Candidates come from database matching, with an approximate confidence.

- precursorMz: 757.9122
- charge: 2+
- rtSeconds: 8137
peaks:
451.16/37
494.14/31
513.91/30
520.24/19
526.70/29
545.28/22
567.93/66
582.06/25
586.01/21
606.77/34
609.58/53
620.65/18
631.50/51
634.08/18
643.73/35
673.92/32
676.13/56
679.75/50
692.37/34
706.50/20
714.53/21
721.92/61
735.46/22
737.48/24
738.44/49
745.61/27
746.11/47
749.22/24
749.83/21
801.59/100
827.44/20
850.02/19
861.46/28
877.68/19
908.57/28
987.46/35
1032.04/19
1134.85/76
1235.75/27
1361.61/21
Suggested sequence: (tmtpro)-NVLGIEGFTNF
Match confidence: 99%
Could also be: none
Precursor error: -0.2 ppm
Matched intensity: 23%
Backbone bonds with an ion: 5 of 10
Protein's organism: Mus musculus
Measured neutral mass: 1513.810 Da
Interpreted peaks:
714.53	y6
827.44	y7
631.50	b3
801.59	b5
1134.85	b8
1235.75	b9
749.22	precursor-H2O^2

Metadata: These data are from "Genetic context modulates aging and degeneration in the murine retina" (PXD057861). Derived from Mus musculus. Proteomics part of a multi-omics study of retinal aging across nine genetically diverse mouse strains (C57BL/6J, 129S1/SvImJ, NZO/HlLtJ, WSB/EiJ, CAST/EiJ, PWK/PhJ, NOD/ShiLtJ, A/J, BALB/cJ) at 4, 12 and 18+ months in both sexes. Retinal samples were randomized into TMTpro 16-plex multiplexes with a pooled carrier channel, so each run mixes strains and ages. The proteins were cleaved with trypsin. Mass spectrometer Orbitrap Eclipse, fragmentation CID. Fragment m/z values are accurate only to about 0.5.